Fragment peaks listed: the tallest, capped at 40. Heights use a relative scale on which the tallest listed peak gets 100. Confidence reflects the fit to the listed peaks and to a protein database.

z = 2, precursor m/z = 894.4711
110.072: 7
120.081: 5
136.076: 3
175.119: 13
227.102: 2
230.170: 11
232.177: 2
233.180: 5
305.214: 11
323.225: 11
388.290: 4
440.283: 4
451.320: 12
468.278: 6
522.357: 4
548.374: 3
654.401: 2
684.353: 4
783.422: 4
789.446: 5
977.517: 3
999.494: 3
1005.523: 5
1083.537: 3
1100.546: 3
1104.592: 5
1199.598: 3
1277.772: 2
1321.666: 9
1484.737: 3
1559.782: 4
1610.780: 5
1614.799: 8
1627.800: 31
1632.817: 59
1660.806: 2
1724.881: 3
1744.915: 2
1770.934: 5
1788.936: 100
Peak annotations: y1 175.119, intact tag 305.214, b1 468.278, y9 1005.523, y7 789.446, y10 1104.592, b4 783.422, b3 684.353, a1 440.283, imm(Y) 136.076, b7 1100.546, b6 999.494
First choice: (tmtpro)-YSEVSETITGLER 90%
Modified residues: a TMTpro tag on the N-terminus
Calculated monoisotopic mass: 1786.9273 Da
Backbone bonds with an ion: 6 of 12
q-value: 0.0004
Protein match: Protein SON isoform X6 (SON, A0A9F5MS61)
Residues: 1319-1331
Organism: Python bivittatus
Residues whose order the peaks leave open: S2-E3, S5-E6, I8-E12

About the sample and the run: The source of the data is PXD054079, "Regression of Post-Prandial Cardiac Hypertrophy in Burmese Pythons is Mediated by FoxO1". The analysed material came from Python bivittatus. Sample details: material: heart ventricle tissue; mixed: pooled feeding timepoints (TMT multiplex). The peptides result from digestion with trypsin. Instrument used: Q Exactive HF-X. Fragment m/z values are singly charged equivalents where a charge could be assigned, and as recorded otherwise.